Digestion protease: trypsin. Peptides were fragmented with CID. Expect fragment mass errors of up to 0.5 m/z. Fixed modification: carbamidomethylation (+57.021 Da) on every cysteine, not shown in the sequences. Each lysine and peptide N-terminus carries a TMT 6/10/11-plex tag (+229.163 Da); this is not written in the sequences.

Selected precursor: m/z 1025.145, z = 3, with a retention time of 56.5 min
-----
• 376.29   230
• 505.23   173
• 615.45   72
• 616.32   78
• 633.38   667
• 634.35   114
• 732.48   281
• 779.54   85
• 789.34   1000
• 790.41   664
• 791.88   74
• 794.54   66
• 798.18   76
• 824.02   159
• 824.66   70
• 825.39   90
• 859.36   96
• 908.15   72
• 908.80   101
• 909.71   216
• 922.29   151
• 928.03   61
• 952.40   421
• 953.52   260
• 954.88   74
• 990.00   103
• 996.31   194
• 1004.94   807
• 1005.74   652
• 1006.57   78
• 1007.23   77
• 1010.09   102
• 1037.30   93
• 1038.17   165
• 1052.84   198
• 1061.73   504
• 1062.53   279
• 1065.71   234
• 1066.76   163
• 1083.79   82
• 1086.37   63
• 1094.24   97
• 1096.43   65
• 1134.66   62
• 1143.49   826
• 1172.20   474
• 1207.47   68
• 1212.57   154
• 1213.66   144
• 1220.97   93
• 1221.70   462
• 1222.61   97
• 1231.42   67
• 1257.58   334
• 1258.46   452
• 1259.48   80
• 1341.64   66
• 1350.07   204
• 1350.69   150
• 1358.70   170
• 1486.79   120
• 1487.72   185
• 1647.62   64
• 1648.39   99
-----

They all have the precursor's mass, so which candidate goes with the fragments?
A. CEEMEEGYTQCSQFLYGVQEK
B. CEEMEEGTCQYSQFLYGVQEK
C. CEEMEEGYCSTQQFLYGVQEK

Chosen: A (CEEMEEGYTQCSQFLYGVQEK).

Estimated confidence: near certain
Marked peaks: 376.29 = y1 | 505.23 = y2 | 615.45 = y3-H2O | 616.32 = y3-NH3 | 633.38 = y3 | 634.35 = y3 iso1 | 732.48 = y4 | 779.54 = b4 | 789.34 = y5 | 790.41 = y5 iso1 | 794.54 = y11(2+) | 824.02 = b11(2+) | 908.15 = b5 | 908.80 = y13(2+) | 922.29 = b13-H2O(2+) | 952.40 = y6 | 953.52 = y6 iso1 | 1004.94 = b14(2+) | 1010.09 = y15-H2O(2+) | 1037.30 = b6 | 1061.73 = b15(2+) | 1065.71 = y7 | 1066.76 = y7 iso1 | 1083.79 = y16(2+) | 1094.24 = b7 | 1212.57 = y8 | 1220.97 = b18(2+) | 1257.58 = b8 | 1350.07 = b20(2+) | 1358.70 = b9 | 1486.79 = b10